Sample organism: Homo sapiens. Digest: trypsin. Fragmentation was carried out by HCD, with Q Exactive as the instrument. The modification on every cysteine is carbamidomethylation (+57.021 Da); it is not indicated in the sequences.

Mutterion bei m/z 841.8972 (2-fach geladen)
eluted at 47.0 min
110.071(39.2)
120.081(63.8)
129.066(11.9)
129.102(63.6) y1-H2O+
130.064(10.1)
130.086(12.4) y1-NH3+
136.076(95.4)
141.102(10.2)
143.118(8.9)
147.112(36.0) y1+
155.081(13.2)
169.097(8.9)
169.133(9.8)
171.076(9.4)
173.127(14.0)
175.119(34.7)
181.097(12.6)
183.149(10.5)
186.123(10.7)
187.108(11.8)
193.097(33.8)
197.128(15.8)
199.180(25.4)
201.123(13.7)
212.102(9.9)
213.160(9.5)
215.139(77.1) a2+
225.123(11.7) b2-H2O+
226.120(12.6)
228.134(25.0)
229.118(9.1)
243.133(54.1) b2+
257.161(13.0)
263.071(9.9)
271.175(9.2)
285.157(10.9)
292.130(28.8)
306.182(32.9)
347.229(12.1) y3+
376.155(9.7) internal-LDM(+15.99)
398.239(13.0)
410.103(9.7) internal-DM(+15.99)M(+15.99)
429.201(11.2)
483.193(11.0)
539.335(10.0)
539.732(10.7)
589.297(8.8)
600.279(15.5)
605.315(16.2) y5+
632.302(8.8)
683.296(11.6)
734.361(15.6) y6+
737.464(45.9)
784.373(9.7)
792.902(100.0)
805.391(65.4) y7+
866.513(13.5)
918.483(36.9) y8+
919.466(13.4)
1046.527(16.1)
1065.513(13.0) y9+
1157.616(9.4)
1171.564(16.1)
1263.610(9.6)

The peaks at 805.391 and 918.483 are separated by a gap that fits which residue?
The two peaks differ by 113.092; this matches leucine or isoleucine (L/I), residue mass 113.084.

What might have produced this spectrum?
ELLDM(+15.99)M(+15.99)IAEEESLK - confident

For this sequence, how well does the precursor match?
The m/z should be 841.8968 in theory, so the error is +0.5 ppm.

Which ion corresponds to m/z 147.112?
That peak, m/z 147.112, is y1+: the last residue (K), charge 1+.

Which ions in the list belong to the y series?
y1, y3, y5, y6, y7, y8 and y9.